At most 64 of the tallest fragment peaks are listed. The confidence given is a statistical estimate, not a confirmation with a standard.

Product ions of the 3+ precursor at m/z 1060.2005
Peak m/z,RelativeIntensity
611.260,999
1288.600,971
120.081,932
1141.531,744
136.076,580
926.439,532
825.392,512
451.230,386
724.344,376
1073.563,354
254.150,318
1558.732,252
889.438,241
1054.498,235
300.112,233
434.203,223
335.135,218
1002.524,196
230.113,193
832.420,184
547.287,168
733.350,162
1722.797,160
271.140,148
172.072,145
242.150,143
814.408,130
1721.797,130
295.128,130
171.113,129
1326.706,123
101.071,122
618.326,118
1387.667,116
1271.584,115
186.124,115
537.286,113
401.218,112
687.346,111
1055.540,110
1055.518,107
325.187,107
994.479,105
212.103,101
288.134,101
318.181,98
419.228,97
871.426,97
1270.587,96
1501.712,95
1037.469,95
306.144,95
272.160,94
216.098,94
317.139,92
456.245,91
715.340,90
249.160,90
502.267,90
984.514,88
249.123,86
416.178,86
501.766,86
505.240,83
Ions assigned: 295.13 -> y(2) +FE | 451.23 -> y(3) +R | 611.26 -> y(4) +C[Carbamidomethyl] | 724.34 -> y(5) +I | 825.39 -> y(6) +T | 926.44 -> y(7) +T | 1054.50 -> y(8) +Q | 1141.53 -> y(9) +S | 1288.60 -> y(10) +F | 1387.67 -> y(11) +V | 1501.71 -> y(12) +N | 1558.73 -> y(13) +G | 1721.80 -> y(14) +Y | 171.11 -> b(2) +LG | 318.18 -> b(3) +F | 419.23 -> b(4) +T | 547.29 -> b(5) +Q | 618.33 -> b(6) +A | 733.35 -> b(7) +D | 832.42 -> b(8) +V | 889.44 -> b(9) +G | 1002.52 -> b(10) +L | 1073.56 -> b(11) +A | 434.20 -> y(3)-NH3 | 1037.47 -> y(8)-NH3 | 1270.59 -> y(10)-H2O | 401.22 -> b(4)-H2O | 715.34 -> b(7)-H2O | 814.41 -> b(8)-H2O | 871.43 -> b(9)-H2O | 984.51 -> b(10)-H2O | 1326.71 -> b(14)-H2O | 172.07 -> int(GN) | 212.10 -> int(TQ-H2O) | 216.10 -> int(SQ) | 230.11 -> int(TQ) | 242.15 -> int(GLA) | 249.12 -> int(FT) | 254.15 -> int(LGT-H2O) | 271.14 -> int(GNV) | 272.16 -> int(LGT) | 288.13 -> int(GFT-H2O) | 306.14 -> int(GFT) | 317.14 -> int(C[Carbamidomethyl]R) | 335.14 -> int(YGN) | 416.18 -> int(TQAD) | 101.07 -> imm Q | 120.08 -> imm F | 136.08 -> imm Y | 1271.58 -> y(10)-H2O isotope | 1722.80 -> y(14) isotope
Ranked matches:
* LGFTQADVGLALGTLYGNVFSQTTIC[Carbamidomethyl]RFE (very strong)
PTMs: carbamidomethylation on C26
Elemental formula: C143H220N36O44S
Theoretical neutral mass: 3177.5805 Da
Precursor mass error: -0.3 ppm
Share of listed intensity explained: 89%
Cleavages seen: 23 of 28
Measured neutral mass: 3177.580 Da
Residues whose order the peaks leave open: L1-G2, L12-L15, F28-E29

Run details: The sample is from Homo sapiens. Sample conditions: material: cells; method: Q Exactive LC-MS/MS. Note that fragmentation was by HCD.